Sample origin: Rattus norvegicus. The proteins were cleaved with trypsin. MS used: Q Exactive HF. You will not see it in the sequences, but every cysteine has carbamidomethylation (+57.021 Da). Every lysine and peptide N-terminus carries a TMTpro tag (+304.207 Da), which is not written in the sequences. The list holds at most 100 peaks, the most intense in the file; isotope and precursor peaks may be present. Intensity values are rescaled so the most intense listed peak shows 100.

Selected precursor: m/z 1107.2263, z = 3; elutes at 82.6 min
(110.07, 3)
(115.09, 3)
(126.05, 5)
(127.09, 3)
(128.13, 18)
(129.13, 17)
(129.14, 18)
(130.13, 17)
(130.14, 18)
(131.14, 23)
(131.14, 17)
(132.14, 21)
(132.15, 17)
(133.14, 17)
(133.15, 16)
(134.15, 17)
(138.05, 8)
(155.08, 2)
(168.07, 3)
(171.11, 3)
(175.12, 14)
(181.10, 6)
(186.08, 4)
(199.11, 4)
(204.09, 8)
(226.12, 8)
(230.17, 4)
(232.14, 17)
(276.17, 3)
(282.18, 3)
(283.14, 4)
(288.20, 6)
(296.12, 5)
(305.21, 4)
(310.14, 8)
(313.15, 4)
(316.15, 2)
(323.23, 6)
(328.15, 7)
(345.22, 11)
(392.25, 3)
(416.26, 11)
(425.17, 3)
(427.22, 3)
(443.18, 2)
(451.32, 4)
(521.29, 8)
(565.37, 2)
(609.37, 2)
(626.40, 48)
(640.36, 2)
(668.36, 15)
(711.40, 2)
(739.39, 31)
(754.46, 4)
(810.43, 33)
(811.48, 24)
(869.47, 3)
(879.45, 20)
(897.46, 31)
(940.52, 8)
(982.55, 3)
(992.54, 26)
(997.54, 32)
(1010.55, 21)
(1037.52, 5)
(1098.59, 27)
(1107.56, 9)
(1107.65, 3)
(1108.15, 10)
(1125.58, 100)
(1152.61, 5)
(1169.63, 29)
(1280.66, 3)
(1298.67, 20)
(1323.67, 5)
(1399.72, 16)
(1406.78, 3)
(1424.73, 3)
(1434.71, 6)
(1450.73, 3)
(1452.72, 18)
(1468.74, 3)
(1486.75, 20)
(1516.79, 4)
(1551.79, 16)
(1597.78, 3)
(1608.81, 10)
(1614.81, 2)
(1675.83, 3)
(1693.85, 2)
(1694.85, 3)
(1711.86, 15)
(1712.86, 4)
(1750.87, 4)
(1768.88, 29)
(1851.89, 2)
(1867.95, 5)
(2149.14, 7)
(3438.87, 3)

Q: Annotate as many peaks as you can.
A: 175.12 is y1 +R | 232.14 is y2 +G | 345.22 is y3 +L | 416.26 is y4 +A | 626.40 is y6 +PL | 754.46 is y7 +Q | 811.48 is y8 +G | 940.52 is y9 +E | 997.54 is y10 +G | 1098.59 is y11 +T | 1169.63 is y12 +A | 1298.67 is y13 +E | 1399.72 is y14 +T | 1486.75 is y15 +S | 1614.81 is y16 +Q | 1711.86 is y17 +P | 1768.88 is y18 +G | 1867.95 is y19 +V | 392.25 is b1 +S | 521.29 is b2 +E | 668.36 is b3 +F | 739.39 is b4 +A | 810.43 is b5 +A | 897.46 is b6 +S | 1010.55 is b7 +I | 1125.58 is b8 +D | 1323.67 is b10 +PT | 1452.72 is b11 +E | 1551.79 is b12 +V | 1608.81 is b13 +G | 609.37 is y6-NH3 | 1152.61 is y12-NH3 | 1280.66 is y13-H2O | 1468.74 is y15-H2O | 1597.78 is y16-NH3 | 1693.85 is y17-H2O | 1694.85 is y17-NH3 | 1750.87 is y18-H2O | 879.45 is b6-H2O | 992.54 is b7-H2O | 1434.71 is b11-H2O | 640.36 is a3 | 711.40 is a4 | 869.47 is a6 | 982.55 is a7 | 1424.73 is a11 | 127.09 is internal GP-CO | 155.08 is internal GP | 171.11 is internal LG | 181.10 is internal PT-H2O | 199.11 is internal PT | 226.12 is internal PQ | 282.18 is internal PLA | 283.14 is internal GPQ | 310.14 is internal PTE-H2O | 313.15 is internal PQS | 316.15 is internal SID | 328.15 is internal PTE | 427.22 is internal IDPT | 443.18 is internal DPTE | 305.21 is whole tag | 128.13 is reporter ion | 129.13 is reporter ion | 129.14 is reporter ion | 130.13 is reporter ion | 130.14 is reporter ion | 131.14 is reporter ion | 131.14 is reporter ion | 132.14 is reporter ion | 132.15 is reporter ion | 133.14 is reporter ion | 133.15 is reporter ion | 134.15 is reporter ion | 1712.86 is y17 isotope

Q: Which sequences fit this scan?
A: SEFAASIDPTEVGPQSTEATGEGQPLALGR, probability 99%

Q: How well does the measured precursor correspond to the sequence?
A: The m/z calculates to 1107.2253, so the error is +0.9 ppm.

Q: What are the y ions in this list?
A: y1, y2, y3, y4, y6, y7, y8, y9, y10, y11, y12, y13, y14, y15, y16, y17, y18 and y19.